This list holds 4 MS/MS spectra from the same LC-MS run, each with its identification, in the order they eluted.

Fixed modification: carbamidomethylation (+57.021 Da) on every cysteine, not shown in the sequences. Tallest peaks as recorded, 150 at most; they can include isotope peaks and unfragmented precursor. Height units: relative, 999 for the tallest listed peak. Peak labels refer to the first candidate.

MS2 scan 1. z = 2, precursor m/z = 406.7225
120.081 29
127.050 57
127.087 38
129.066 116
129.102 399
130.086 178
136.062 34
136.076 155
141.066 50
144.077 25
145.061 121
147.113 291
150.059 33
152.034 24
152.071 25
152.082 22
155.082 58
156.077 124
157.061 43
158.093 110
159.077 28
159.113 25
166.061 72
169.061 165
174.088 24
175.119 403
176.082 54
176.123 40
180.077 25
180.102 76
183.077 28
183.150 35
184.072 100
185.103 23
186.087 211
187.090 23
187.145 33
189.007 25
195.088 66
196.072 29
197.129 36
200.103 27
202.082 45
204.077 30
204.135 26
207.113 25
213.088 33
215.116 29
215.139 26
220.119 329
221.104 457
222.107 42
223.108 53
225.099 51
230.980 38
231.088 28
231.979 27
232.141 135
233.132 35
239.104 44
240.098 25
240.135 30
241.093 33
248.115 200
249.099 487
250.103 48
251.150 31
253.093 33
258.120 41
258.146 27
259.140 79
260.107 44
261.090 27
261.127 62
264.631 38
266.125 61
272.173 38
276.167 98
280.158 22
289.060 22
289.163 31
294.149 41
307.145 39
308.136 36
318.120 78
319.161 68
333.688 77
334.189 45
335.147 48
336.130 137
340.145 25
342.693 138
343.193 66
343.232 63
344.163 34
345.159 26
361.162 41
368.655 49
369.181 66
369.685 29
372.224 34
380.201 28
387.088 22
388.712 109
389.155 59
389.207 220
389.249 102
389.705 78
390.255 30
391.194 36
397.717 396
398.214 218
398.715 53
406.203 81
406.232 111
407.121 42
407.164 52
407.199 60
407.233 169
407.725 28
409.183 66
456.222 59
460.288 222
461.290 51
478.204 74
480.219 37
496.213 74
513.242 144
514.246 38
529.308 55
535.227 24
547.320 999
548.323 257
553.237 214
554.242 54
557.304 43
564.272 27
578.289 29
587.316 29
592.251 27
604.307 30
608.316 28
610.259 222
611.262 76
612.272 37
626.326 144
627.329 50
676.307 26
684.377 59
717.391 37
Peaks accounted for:
y1 +R: 175.119
y2 +T: 276.167
y3 +L: 389.249
y4 +A: 460.288
y5 +S: 547.320
y6 +H: 684.377
y6(2+): 342.693
b2 +QH: 266.125
y1-17: 158.093
y2-17: 259.140
y3-17: 372.224
y5-18: 529.308
y6-18(2+): 333.688
b2-18: 248.115
b2-17: 249.099
b3-18: 335.147
b3-17: 336.130
prec-18(2+): 397.717
y1 13C: 176.123
b2-17 13C: 250.103
y6-18(2+) 13C: 334.189
y6(2+) 13C: 343.193
y3 13C: 390.255
y4 13C: 461.290
y5 13C: 548.323
Peptide: QHSALTR
Probability correct: 0.99
Competing matches: -

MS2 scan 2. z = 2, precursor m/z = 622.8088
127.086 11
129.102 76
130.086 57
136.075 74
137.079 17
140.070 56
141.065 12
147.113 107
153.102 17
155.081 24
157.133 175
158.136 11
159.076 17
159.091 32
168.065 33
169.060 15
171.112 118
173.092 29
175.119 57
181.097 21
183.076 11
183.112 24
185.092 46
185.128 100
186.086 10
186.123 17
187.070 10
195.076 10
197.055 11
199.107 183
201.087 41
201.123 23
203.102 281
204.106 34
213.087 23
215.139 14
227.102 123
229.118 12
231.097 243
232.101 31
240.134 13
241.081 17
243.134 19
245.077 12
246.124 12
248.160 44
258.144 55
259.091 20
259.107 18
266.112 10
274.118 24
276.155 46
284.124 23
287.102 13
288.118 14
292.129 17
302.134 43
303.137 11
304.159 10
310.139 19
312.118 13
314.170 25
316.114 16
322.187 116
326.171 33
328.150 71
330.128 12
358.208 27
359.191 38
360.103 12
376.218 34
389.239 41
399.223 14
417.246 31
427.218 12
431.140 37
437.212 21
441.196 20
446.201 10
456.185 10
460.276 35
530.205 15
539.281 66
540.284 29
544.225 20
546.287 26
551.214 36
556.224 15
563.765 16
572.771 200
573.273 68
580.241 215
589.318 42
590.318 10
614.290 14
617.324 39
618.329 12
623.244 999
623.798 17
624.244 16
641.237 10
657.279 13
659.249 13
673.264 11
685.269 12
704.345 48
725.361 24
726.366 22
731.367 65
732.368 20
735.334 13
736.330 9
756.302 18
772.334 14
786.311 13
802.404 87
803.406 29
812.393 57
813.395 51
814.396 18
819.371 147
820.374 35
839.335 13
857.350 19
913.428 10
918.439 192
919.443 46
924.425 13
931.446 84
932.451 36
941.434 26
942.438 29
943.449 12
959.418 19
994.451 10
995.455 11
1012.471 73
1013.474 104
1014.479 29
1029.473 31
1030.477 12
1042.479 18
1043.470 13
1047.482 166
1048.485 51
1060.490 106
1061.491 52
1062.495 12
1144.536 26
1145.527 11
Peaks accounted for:
y1 +R: 175.119
y2 +E: 304.159
y3 +L: 417.246
y4 +E: 546.287
y5 +A: 617.324
y6 +N: 731.367
y7 +A: 802.404
y8 +E: 931.446
y9 +E: 1060.490
b2 +AL: 185.128
b3 +E: 314.170
y8-18: 913.428
y9-18: 1042.479
b9-17: 924.425
a2: 157.133
prec-17(2+): 614.290
a2 13C: 158.136
y5 13C: 618.329
y6 13C: 732.368
y7 13C: 803.406
y8 13C: 932.451
y9 13C: 1061.491
y9 13C2: 1062.495
Peptide: ALEEANAELER
Probability correct: 0.99
Competing matches: -
Probable co-eluting peptide: TPEVDDEALEK/2 at m/z 623.30, with y1 147.113, b2 199.107, y2 276.155, b3 328.150, y3 389.239, b4 427.218, y4 460.276, y5 589.318, y6 704.345, b7 786.311, y7 819.371, b8 857.350, y8 918.439, y9 1047.482, y10 1144.536

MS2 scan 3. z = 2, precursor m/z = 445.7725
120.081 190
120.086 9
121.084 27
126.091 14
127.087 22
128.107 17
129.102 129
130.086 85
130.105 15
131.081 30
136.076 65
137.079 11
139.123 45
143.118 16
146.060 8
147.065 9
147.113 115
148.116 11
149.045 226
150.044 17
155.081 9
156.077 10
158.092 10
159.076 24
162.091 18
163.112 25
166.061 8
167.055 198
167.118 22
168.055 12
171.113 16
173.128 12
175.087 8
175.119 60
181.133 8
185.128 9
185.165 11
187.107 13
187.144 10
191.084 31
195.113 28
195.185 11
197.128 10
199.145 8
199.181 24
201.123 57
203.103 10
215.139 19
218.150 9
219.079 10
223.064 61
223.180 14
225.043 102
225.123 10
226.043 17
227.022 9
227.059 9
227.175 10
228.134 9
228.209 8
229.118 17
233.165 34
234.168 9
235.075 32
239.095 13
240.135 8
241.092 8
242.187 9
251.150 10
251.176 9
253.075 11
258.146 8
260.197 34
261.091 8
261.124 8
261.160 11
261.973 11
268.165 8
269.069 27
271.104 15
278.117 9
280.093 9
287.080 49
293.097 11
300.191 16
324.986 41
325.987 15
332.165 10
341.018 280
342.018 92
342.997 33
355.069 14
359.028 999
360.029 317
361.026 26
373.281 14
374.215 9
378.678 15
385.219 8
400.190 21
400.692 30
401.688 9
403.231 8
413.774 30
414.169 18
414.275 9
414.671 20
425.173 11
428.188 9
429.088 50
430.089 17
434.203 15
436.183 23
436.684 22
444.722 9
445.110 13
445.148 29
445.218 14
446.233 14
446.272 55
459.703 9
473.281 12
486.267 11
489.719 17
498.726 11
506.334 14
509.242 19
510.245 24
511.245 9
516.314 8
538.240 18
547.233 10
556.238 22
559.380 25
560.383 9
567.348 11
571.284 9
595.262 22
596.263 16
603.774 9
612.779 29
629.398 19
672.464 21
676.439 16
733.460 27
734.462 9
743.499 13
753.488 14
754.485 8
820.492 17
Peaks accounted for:
y1 +K: 147.113
y2 +L: 260.197
y3 +L: 373.281
y5 +SV: 559.380
y6 +L: 672.464
y7 +A: 743.499
b2 +M[Oxidation]A: 219.079
b3 +L: 332.165
y1-18: 129.102
y1-17: 130.086
y2-18: 242.187
b2-64: 155.081
b3-64: 268.165
b6-64: 567.348
a2: 191.084
prec-64(2+): 413.774
y1-18 13C: 130.105
y1 13C: 148.116
prec-64(2+) 13C: 414.275
y5 13C: 560.383
Peptide: M[Oxidation]ALSVLLK
Probability correct: 0.90
Competing matches: -

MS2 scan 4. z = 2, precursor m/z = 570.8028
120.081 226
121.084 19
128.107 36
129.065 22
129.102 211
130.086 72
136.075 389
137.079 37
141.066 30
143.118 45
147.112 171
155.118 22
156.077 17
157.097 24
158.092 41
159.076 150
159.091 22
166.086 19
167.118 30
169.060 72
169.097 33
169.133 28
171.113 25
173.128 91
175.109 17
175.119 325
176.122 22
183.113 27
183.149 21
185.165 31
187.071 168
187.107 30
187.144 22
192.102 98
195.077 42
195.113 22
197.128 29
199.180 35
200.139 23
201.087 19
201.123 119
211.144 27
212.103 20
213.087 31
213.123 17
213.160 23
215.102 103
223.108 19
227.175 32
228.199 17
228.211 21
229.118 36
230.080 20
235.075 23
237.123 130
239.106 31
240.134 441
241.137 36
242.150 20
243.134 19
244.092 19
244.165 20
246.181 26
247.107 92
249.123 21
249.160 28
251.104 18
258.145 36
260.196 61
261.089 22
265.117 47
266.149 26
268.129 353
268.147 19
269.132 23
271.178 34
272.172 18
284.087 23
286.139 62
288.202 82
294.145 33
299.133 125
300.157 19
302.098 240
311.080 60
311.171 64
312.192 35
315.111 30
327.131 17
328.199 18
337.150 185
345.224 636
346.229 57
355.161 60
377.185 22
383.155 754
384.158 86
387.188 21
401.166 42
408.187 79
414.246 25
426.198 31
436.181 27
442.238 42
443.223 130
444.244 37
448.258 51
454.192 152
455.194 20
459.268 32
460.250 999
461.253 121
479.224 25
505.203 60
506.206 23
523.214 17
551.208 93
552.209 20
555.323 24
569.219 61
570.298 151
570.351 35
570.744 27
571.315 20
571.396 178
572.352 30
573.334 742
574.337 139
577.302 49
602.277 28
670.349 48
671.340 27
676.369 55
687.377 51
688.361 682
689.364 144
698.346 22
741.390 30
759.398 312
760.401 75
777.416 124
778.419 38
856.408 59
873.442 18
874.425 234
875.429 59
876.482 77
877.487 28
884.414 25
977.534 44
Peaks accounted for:
y1 +K: 147.112
y2 +I: 260.196
y4 +GM: 448.258
y5 +E: 577.302
y6 +V: 676.369
y7 +T: 777.416
y8 +V: 876.482
y9 +T: 977.534
b2 +YT: 265.117
y1-18: 129.102
y1-17: 130.086
y7-18: 759.398
b2-18: 247.107
a2: 237.123
imm Y: 136.075
imm Y 13C: 137.079
y7-18 13C: 760.401
y7 13C: 778.419
y8 13C: 877.487
Peptide: YTVTVEGMIK
Probability correct: 0.99
Competing matches: -

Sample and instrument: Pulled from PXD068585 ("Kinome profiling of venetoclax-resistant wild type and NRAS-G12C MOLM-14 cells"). Organism: Homo sapiens. Recorded for this sample: strain: MOLM-14; material: cells; genotype: NRAS G12C; extract: multiplexed kinase inhibitor bead enrichment. Protease used: trypsin. The instrument was Q Exactive HF, and the fragmentation method was HCD.